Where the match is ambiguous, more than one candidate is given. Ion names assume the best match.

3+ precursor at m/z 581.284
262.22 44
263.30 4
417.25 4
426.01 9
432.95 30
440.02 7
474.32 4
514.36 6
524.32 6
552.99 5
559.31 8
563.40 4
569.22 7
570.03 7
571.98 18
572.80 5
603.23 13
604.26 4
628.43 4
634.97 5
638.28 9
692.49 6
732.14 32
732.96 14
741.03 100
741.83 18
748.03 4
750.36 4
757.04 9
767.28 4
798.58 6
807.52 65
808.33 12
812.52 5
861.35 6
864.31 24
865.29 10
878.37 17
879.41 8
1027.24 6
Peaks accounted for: b12++ = 741.03, y13++ = 807.52, y2+ = 262.22, b12-H2O++ = 732.14, y7++ = 432.95, y7+ = 864.31, b7+ = 878.37, y7+ isotope = 865.29, y5+ = 638.28, y12++ = 757.04, b7+ isotope = 879.41, b7++ = 440.02, y8++ = 514.36, y11++ = 692.49, y4+ = 524.32, y8+ = 1027.24, b9++ = 552.99, y10++ = 634.97, b4+ = 474.32, y6-NH3+ = 750.36, y6+ = 767.28
What it could be:
1) KTEDKLYPENFDSR, 0.99
PTMs: none | Chemical formula: C76H116N20O27 | Calculated mass: 1740.8319 Da | Backbone bonds with an ion: 10 of 13 | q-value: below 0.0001 | Protein match: Peptidase C1A papain C-terminal domain-containing protein (BEMITA_LOCUS4809, A0A9P0A6G3) | Residues: 96-109 | Observed mass: 1740.830 Da | Order taken from the database: K5-L6, F11-D12, S13-R14

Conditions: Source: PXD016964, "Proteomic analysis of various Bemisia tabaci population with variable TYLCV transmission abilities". Sample organism: Bemisia tabaci. Recorded for this sample: material: whole adult insects; medium: cotton seedlings. The peptides result from digestion with trypsin. MS/MS acquired on LTQ Orbitrap Velos. Low-resolution MS/MS; allow 0.5 m/z on fragment masses.